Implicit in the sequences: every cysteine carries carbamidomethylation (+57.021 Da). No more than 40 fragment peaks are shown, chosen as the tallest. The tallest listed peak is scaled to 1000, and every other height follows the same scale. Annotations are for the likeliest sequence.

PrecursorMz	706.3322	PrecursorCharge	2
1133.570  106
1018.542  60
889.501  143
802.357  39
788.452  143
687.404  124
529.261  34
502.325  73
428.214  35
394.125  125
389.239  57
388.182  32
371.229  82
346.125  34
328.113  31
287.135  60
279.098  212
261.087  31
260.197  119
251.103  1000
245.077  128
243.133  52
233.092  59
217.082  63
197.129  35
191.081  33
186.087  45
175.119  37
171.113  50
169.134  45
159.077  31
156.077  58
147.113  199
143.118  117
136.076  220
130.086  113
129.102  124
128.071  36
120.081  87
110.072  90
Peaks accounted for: y1+ +K = 147.113; y2+ +I = 260.197; y3+ +E = 389.239; y4+ +L = 502.325; y6+ +GQ = 687.404; y7+ +T = 788.452; y8+ +T = 889.501; y9+ +E = 1018.542; y10+ +D = 1133.570; b2+ +DY = 279.098; b3+ +D = 394.125; y1-H2O+ = 129.102; y1-NH3+ = 130.086; y3-H2O+ = 371.229; b2-H2O+ = 261.087; a2+ = 251.103; internal TG = 159.077; internal GQ = 186.087; internal DE-CO = 217.082; internal LE = 243.133; internal DE = 245.077; internal TGQ = 287.135; internal DET-H2O = 328.113; internal DET = 346.125; internal TTGQ = 388.182; internal GQLE = 428.214; Y immonium = 136.076
Call: DYDETTGQLEIK
Estimated confidence: 99%
Lower-ranked matches: none
Modifications: none
Molecular formula: C60H94N14O25
Calculated mass: 1410.6515 Da
Precursor error: -1.1 ppm
Intensity explained: 83%
Cleavages seen: 9 of 11
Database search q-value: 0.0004
Residues the ladder does not order: D1-Y2, G7-Q8

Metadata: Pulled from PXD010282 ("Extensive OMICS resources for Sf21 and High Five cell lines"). Organisms in this study: Spodoptera frugiperda and Trichoplusia ni. Conditions of this sample: strain: Sf21; material: cells; extract: tryptic peptides, high pH reversed-phase prefractionated; method: MaxQuant Andromeda peak list, HCD FTMS. The proteins were cleaved with trypsin. Charge deconvolution was applied to those fragments whose charge was readable.